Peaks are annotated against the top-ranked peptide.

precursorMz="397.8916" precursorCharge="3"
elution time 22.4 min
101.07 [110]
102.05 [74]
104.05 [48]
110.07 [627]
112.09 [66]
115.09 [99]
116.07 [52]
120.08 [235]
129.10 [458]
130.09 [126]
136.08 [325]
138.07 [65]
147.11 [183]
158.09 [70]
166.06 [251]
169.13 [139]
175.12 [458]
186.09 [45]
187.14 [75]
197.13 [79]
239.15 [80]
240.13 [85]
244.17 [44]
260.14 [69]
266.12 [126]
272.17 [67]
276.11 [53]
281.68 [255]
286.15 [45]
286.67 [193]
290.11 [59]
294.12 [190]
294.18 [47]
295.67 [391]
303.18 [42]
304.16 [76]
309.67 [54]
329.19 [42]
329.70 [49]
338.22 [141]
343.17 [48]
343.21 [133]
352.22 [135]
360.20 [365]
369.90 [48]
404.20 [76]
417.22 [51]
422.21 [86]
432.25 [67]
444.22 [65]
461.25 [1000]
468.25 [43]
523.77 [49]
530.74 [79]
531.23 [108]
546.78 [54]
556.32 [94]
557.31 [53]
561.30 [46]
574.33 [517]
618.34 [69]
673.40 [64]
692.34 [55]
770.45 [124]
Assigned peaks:
- 101.07: Q immonium
- 110.07: H immonium
- 112.09: R-NH3 immonium
- 138.07: a1
- 158.09: y1-NH3
- 166.06: b1
- 169.13: int(PV-CO)
- 175.12: y1
- 186.09: int(GQ)
- 197.13: int(PV)
- 260.14: b4²⁺
- 266.12: a2
- 276.11: b2-H2O
- 286.15: y2-NH3
- 294.12: b2
- 303.18: y2
- 309.67: b5²⁺
- 343.17: y3-NH3
- 360.20: y3
- 404.20: b3-H2O
- 422.21: b3
- 444.22: y4-NH3
- 461.25: y4
- 556.32: y5-H2O
- 574.33: y5
- 618.34: b5
- 673.40: y6
- 770.45: y7
Shortlist:
* (+27.99)-HQKPVLTGQR, 0.90
Calculated monoisotopic mass: 1190.6520 Da
Precursor mass error: +0.8 ppm
Explained intensity: 55%
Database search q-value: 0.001
Protein: eIF5-mimic protein 1 (BZW2, Q9Y6E2)
Protein's organism: Homo sapiens
Measured neutral mass: 1190.653 Da

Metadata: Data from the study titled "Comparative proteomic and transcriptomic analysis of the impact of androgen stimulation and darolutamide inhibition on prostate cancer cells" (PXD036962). The sample analysed here came from Homo sapiens. Sample details: strain: VCaP; material: prostate cancer cell line. Protein cleavage by trypsin. Tandem mass spectra were obtained on Q Exactive Plus by means of HCD fragmentation.